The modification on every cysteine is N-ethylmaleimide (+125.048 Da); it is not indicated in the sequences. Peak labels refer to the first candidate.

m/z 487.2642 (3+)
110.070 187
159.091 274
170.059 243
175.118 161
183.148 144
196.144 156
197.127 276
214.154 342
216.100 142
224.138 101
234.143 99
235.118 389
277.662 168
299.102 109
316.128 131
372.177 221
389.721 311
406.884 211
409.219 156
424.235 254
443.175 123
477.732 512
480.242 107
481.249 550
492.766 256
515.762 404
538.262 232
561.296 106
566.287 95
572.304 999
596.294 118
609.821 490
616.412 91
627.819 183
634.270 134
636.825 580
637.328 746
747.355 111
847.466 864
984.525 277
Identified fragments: 110.070 (imm. H), 175.118 (y1+), 214.154 (a2+), 224.138 (b2-H2O+), 372.177 (internal PHH), 406.884 (y10+++), 409.219 (y3+), 424.235 (y7++), 492.766 (y8++), 538.262 (y4+), 561.296 (y9++), 596.294 (b5-NH3+), 609.821 (y10++), 637.328 (y5+), 847.466 (y7+), 984.525 (y8+)
Shortlist:
- QLPHHPIVEYAR | 0.99
Theoretical neutral mass: 1458.7732 Da
Matched intensity: 43%
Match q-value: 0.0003
Observed mass: 1458.771 Da
Residues whose order the peaks leave open: Q1-L2, P6-I7, Y10-A11

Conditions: Organisms in this study: Yarrowia lipolytica and Rhodotorula toruloides. Experimental condition: strain: IFO0880; material: cells; method: label-free data-dependent acquisition, Orbitrap Fusion Lumos. Protease used: trypsin. Fragmentation = HCD.